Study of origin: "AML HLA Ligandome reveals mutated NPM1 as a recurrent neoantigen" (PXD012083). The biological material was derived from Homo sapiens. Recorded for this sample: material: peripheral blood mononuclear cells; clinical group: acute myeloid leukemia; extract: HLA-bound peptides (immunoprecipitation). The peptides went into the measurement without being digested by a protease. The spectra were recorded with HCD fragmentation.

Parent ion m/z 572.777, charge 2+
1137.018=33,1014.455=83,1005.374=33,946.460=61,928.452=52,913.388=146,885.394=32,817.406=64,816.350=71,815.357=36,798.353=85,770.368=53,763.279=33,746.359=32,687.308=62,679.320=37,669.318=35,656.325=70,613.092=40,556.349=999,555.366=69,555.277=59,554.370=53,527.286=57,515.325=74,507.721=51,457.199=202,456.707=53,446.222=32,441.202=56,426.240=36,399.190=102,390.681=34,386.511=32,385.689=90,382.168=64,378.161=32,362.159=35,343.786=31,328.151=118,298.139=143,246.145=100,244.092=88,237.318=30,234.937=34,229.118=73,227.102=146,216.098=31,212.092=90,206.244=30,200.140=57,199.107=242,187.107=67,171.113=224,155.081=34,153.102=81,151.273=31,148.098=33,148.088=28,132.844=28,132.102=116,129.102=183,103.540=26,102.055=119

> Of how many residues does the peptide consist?
Number of residues: 10.

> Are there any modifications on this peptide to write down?
None to report.

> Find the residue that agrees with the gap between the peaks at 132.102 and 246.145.
Gap of 114.043 observed, consistent with residue mass 114.043 for asparagine (N).

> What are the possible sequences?
TPEAKENENI
ID confidence: 99%

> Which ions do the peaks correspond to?
132.102 = y1, 246.145 = y2, 746.359 = y6, 817.406 = y7, 946.460 = y8, 199.107 = b2, 328.151 = b3, 399.190 = b4, 527.286 = b5, 656.325 = b6, 770.368 = b7, 385.689 = b7^2+, 229.118 = y2-NH3, 441.202 = b8-H2O^2+, 171.113 = a2, 298.139 = internal PEA, 555.277 = internal PEAKE, 669.318 = internal PEAKEN, 102.055 = immonium E

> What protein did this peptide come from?
Bridging integrator 2 (BIN2, Q9UBW5), residues 478 to 487.

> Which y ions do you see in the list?
y1, y2, y6, y7 and y8.

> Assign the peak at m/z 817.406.
m/z 817.406 represents y7, namely the last 7 residues (AKENENI), charge 1+.